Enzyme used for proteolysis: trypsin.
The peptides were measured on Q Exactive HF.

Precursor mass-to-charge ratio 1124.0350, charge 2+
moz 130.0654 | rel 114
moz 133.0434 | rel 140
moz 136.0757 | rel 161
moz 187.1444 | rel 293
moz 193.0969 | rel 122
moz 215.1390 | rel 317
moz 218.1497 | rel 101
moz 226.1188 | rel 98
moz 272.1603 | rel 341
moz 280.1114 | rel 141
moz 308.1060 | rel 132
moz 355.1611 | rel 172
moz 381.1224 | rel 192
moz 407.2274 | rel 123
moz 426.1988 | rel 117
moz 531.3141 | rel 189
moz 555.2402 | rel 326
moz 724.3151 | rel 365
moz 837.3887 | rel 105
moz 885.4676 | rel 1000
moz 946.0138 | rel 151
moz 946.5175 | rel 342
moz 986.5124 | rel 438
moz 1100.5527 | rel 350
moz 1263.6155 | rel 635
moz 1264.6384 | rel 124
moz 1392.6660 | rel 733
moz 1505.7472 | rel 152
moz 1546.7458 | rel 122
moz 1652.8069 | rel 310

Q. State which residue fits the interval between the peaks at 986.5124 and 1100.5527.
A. Observed 114.0403, residue mass 114.0429, matched to asparagine (N).

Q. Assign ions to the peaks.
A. 133.0434 imm. C(cam); 136.0757 imm. Y; 187.1444 a2; 215.1390 b2; 218.1497 y2; 226.1188 int PQ; 272.1603 b3; 280.1114 int C[+57.0215]F-28; 308.1060 int C[+57.0215]F; 355.1611 int PQE; 381.1224 int GYC[+57.0215]; 426.1988 int PQEA; 531.3141 y5; 555.2402 int PQEAE; 724.3151 b6-18; 837.3887 b7-18; 885.4676 y8; 986.5124 y9; 1100.5527 y10; 1263.6155 y11; 1392.6660 y12; 1505.7472 y13; 1652.8069 y14

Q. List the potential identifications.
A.
1. TLGYC[+57.0215]FIEYNTPQEAELAK (confidence 99%)

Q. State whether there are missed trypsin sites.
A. None were missed.

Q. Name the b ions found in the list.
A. b2 and b3.

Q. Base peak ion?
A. m/z 885.4676: y8, the last 8 residues (PQEAELAK), charge 1+.

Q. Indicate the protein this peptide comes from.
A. Eukaryotic translation initiation factor 3 subunit B (KK1_043450, A0A151QYS0), residues 108 to 126.